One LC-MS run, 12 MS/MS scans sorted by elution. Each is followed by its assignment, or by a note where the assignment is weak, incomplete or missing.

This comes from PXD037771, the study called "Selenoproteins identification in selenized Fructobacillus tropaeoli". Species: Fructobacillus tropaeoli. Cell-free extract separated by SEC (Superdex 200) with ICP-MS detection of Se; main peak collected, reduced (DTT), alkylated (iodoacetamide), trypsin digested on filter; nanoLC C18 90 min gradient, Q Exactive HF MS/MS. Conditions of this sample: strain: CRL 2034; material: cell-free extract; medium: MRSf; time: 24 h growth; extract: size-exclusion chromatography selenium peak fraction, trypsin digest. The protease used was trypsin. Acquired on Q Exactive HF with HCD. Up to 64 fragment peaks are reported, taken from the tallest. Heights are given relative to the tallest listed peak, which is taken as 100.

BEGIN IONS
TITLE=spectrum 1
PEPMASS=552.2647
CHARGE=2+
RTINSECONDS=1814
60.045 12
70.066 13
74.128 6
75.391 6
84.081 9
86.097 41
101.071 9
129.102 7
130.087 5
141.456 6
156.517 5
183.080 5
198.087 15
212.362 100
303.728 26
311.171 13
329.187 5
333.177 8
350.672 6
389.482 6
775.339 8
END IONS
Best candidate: QSIPTEDGEK
Chance of being right: 0.60
Fragment annotation: imm. S = 60.045, imm. P = 70.066, imm. K-NH3 = 84.081, imm. L/I = 86.097, a1 = 101.071, y1-H2O = 129.102, y1-NH3 = 130.087, b2-H2O = 198.087, b3-H2O = 311.171, b3 = 329.187, y3 = 333.177, y7 = 775.339

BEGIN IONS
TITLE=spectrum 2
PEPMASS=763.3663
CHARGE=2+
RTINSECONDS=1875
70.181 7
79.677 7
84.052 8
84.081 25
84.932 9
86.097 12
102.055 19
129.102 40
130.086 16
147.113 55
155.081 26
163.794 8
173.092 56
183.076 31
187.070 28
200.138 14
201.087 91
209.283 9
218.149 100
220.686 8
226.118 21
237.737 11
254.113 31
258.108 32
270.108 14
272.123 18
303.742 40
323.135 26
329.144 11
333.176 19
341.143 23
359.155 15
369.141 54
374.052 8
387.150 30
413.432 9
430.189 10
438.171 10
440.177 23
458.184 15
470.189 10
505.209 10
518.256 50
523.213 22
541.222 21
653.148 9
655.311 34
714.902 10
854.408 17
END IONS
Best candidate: EAADATLAQHGQDAK
Chance of being right: 0.99
Error: +0.8 ppm; Bond coverage: 10 of 14
Fragment annotation: imm. K-NH3 = 84.081, imm. L/I = 86.097, a1 = 102.055, y1-H2O = 129.102, y1-NH3 = 130.086, y1 = 147.113, a2 = 173.092, b2-H2O = 183.076, AD internal = 187.070, y2-H2O = 200.138, b2 = 201.087, y2 = 218.149, b3-H2O = 254.113, AAD internal = 258.108, b3 = 272.123, AADA internal = 329.144, y3 = 333.176, a4 = 359.155, b4-H2O = 369.141, b4 = 387.150, a5 = 430.189, HGQD internal = 438.171, b5-H2O = 440.177, b5 = 458.184, y5 = 518.256, b6-H2O = 541.222, y6 = 655.311, y8 = 854.408

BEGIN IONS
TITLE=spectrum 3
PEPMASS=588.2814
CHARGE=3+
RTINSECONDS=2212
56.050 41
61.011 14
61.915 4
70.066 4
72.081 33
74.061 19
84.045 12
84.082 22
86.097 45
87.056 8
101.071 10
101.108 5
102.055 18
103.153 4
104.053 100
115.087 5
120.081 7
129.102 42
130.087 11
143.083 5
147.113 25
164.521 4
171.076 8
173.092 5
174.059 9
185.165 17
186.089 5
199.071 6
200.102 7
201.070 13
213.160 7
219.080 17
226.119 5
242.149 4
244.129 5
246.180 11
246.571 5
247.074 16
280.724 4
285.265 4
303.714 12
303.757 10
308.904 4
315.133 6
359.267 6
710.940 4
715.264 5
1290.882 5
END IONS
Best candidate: MDTDKGQAENEANLVK
Chance of being right: 0.90
Error: +1.2 ppm; Bond coverage: 4 of 15
Fragment annotation: imm. V = 72.081, y1++ = 74.061, imm. E-H2O = 84.045, imm. K-NH3 = 84.082, imm. L/I = 86.097, imm. N = 87.056, imm. Q = 101.071, imm. K = 101.108, imm. E = 102.055, imm. M = 104.053, y1-H2O = 129.102, y1-NH3 = 130.087, y1 = 147.113, LV-CO internal = 185.165, GQ internal = 186.089, QA internal = 200.102, LV internal = 213.160, a2 = 219.080, DK internal = 244.129, y2 = 246.180, b2 = 247.074, AEN internal = 315.133, y3 = 359.267

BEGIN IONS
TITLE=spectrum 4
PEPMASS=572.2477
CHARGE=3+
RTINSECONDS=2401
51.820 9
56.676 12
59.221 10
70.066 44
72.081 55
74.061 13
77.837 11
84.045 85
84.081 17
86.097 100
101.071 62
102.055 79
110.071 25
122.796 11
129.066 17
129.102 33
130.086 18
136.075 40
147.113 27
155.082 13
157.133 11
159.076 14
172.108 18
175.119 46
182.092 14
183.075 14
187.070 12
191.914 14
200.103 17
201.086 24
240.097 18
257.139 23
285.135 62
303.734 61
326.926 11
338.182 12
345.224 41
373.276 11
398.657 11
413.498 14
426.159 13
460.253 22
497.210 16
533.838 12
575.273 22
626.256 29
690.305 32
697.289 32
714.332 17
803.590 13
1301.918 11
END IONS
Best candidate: HFPDEAAEQDDDAVR
Chance of being right: 0.99
Error: -1.0 ppm; Bond coverage: 9 of 14
Fragment annotation: imm. P = 70.066, imm. V = 72.081, imm. E-H2O = 84.045, imm. Q = 101.071, imm. E = 102.055, imm. H = 110.071, y1 = 175.119, a2 = 257.139, b2 = 285.135, y3 = 345.224, y4 = 460.253, b4 = 497.210, y5 = 575.273, b5 = 626.256, y6 = 690.305, b6 = 697.289

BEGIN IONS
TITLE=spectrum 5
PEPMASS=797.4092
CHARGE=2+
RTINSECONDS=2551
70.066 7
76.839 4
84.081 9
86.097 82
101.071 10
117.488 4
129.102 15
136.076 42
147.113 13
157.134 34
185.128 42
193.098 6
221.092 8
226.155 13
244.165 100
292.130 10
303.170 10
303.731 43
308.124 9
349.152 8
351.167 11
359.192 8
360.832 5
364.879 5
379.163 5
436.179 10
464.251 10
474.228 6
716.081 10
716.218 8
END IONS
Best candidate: IASGYQVTNTTVDPK
Chance of being right: 0.90
Error: -0.5 ppm; Bond coverage: 4 of 14
Fragment annotation: imm. P = 70.066, imm. K-NH3 = 84.081, imm. L/I = 86.097, imm. Q = 101.071, y1-H2O = 129.102, imm. Y = 136.076, y1 = 147.113, a2 = 157.134, b2 = 185.128, GY-CO internal = 193.098, GY internal = 221.092, y2-H2O = 226.155, y2 = 244.165, YQ internal = 292.130, SGY internal = 308.124, GYQ internal = 349.152, y3 = 359.192, ASGY internal = 379.163, SGYQ internal = 436.179, b5-H2O = 474.228

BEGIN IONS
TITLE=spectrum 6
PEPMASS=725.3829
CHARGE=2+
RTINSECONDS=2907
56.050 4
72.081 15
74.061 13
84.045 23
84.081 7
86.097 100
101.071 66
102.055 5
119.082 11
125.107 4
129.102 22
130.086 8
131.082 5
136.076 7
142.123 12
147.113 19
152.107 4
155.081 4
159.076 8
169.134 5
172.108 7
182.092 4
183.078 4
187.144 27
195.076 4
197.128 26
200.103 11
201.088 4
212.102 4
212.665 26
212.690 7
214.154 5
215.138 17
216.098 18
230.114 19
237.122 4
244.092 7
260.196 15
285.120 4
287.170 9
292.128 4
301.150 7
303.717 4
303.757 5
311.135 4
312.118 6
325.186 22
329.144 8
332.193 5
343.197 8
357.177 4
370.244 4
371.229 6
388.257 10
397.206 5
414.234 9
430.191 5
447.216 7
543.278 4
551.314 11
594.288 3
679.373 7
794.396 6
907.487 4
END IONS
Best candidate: LTQAEIDQYQIK
Chance of being right: 0.99
Error: +0.1 ppm; Bond coverage: 10 of 11
Fragment annotation: imm. T = 74.061, imm. E-H2O = 84.045, imm. K-NH3 = 84.081, imm. L/I = 86.097, imm. Q = 101.071, imm. E = 102.055, y1-H2O = 129.102, y1-NH3 = 130.086, imm. Y = 136.076, y1 = 147.113, QA-CO internal = 172.108, AE-H2O internal = 183.078, a2 = 187.144, b2-H2O = 197.128, QA internal = 200.103, AE internal = 201.088, TQ-H2O internal = 212.102, b2 = 215.138, DQ-CO internal = 216.098, TQ internal = 230.114, DQ internal = 244.092, y2 = 260.196, QY internal = 292.128, TQA internal = 301.150, QAE-H2O internal = 311.135, b3-H2O = 325.186, QAE internal = 329.144, b3 = 343.197, IDQ internal = 357.177, y3-H2O = 370.244, y3-NH3 = 371.229, y3 = 388.257, b4-NH3 = 397.206, b4 = 414.234, TQAE internal = 430.191, b5 = 543.278, y4 = 551.314, y5 = 679.373, y6 = 794.396, y7 = 907.487

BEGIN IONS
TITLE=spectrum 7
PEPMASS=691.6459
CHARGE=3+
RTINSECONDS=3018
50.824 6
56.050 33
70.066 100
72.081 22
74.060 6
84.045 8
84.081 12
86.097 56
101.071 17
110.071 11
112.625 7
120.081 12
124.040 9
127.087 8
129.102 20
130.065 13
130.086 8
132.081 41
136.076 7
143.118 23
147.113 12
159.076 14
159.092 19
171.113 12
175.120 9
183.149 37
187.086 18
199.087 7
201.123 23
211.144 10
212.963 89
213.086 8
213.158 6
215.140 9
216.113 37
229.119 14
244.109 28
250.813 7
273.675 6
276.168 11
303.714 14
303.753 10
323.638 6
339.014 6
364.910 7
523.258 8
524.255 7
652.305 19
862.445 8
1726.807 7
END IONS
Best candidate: GWGGPTHDQAGM(ox)PIENSFR
Chance of being right: 0.90
Error: -0.6 ppm; Bond coverage: 4 of 18
Fragment annotation: imm. P = 70.066, imm. T = 74.060, imm. E-H2O = 84.045, imm. L/I = 86.097, imm. Q = 101.071, imm. H = 110.071, imm. F = 120.081, imm. W = 159.092, y1 = 175.120, a2 = 216.113, b2 = 244.109, y5 = 652.305, y7 = 862.445

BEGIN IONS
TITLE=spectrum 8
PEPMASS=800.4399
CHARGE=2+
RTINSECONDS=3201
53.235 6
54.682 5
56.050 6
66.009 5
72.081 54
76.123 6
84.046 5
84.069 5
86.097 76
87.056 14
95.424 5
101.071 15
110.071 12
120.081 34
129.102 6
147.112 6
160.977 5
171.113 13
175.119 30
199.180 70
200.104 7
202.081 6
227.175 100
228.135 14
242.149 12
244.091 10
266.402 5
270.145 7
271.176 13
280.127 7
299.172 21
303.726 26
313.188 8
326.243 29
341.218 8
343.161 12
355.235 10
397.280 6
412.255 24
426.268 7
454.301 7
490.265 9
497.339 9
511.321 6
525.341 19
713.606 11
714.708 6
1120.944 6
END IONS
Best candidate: LIVAGAVGVTNDTVDR
Chance of being right: 0.90
Error: +1.5 ppm; Bond coverage: 7 of 15
Fragment annotation: imm. V = 72.081, imm. L/I = 86.097, imm. N = 87.056, VA internal = 171.113, y1 = 175.119, a2 = 199.180, AGA internal = 200.104, b2 = 227.175, VAG internal = 228.135, VAGA internal = 299.172, b3 = 326.243, IVAG internal = 341.218, b4 = 397.280, b5 = 454.301, y4 = 490.265, b6 = 525.341

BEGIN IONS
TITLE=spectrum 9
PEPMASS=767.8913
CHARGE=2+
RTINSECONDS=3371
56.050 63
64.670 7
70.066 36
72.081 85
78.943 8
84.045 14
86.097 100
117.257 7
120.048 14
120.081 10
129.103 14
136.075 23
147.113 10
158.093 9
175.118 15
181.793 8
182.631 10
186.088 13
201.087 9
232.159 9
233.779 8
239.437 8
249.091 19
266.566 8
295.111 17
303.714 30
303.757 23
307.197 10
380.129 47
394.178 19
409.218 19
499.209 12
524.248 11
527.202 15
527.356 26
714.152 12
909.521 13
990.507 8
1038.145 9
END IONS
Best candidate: TM(ox)MFVPGNNPGLIK
Chance of being right: 0.80
Alternatives: TMM(ox)FVPGNNPGLIK (confidence 0.10)
The site of the modification is ambiguous.
Fragment annotation under the best match: imm. P = 70.066, imm. V = 72.081, imm. L/I = 86.097, imm. F = 120.081, y1-H2O = 129.103, y1 = 147.113, b2 = 249.091, b3 = 380.129, a4 = 499.209, b4 = 527.202, y5 = 527.356, y9 = 909.521

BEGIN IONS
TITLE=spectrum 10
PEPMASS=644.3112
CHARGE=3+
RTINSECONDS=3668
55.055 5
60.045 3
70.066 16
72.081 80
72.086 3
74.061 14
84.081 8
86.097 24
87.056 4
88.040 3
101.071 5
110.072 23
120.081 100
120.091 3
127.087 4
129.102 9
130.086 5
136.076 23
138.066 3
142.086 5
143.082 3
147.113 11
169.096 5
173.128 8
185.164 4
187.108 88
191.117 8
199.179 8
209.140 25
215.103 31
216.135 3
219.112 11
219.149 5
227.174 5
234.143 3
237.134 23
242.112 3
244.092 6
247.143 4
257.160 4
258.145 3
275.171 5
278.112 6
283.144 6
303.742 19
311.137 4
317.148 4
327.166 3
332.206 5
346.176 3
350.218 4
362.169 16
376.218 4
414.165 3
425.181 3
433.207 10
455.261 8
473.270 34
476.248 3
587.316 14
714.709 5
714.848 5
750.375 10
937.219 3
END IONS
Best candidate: DVFAAGDSATVFYNPTQK
Chance of being right: 0.99
Error: +0.5 ppm; Bond coverage: 9 of 17
Fragment annotation: imm. S = 60.045, imm. P = 70.066, imm. V = 72.081, y1++ = 74.061, imm. K-NH3 = 84.081, imm. N = 87.056, a1 = 88.040, imm. Q = 101.071, imm. F = 120.081, y1-H2O = 129.102, y1-NH3 = 130.086, imm. Y = 136.076, AA internal = 143.082, y1 = 147.113, a2 = 187.108, FA-CO internal = 191.117, b2 = 215.103, FA internal = 219.112, VF-CO internal = 219.149, AGD internal = 244.092, VF internal = 247.143, y2-H2O = 257.160, y2-NH3 = 258.145, y2 = 275.171, YN internal = 278.112, FY-CO internal = 283.144, FY internal = 311.137, PTQ internal = 327.166, b3 = 362.169, y3 = 376.218, FYN internal = 425.181, b4 = 433.207, y4-H2O = 455.261, y4 = 473.270, y5 = 587.316, y6 = 750.375

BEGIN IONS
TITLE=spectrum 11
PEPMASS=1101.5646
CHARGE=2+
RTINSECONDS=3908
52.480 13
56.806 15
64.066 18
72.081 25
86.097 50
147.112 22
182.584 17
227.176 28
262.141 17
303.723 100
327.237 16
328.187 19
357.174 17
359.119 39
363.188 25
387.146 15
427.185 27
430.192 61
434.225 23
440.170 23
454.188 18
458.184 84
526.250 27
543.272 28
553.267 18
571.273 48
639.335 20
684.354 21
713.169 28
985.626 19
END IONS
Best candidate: AGDDVIIITGDQDLTQLATDK
Chance of being right: 0.90
Error: +3.8 ppm; Bond coverage: 8 of 20
Fragment annotation: imm. V = 72.081, imm. L/I = 86.097, y1 = 147.112, II internal = 227.176, y2 = 262.141, DVI internal = 328.187, QDL internal = 357.174, b4 = 359.119, y3 = 363.188, a5 = 430.192, y4 = 434.225, b5 = 458.184, b6-H2O = 553.267, b6 = 571.273, b7 = 684.354

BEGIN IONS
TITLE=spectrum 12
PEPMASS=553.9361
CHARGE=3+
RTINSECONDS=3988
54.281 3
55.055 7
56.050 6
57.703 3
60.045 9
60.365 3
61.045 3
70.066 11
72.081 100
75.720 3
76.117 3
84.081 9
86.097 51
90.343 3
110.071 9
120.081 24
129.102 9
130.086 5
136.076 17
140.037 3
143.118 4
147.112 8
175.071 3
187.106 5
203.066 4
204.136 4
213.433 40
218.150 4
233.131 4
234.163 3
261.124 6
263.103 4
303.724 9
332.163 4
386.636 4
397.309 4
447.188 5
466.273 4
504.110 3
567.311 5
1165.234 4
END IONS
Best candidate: M(ox)LADLAVSDFDTFAK
Chance of being right: 0.90
Error: +0.2 ppm; Bond coverage: 5 of 14
Fragment annotation: imm. S = 60.045, imm. V = 72.081, imm. K-NH3 = 84.081, imm. L/I = 86.097, imm. F = 120.081, y1-H2O = 129.102, y1-NH3 = 130.086, y1 = 147.112, SD-CO internal = 175.071, VS internal = 187.106, SD internal = 203.066, y2 = 218.150, a2 = 233.131, b2 = 261.124, DF internal = 263.103, b3 = 332.163, b4 = 447.188, b6-CH4SO = 567.311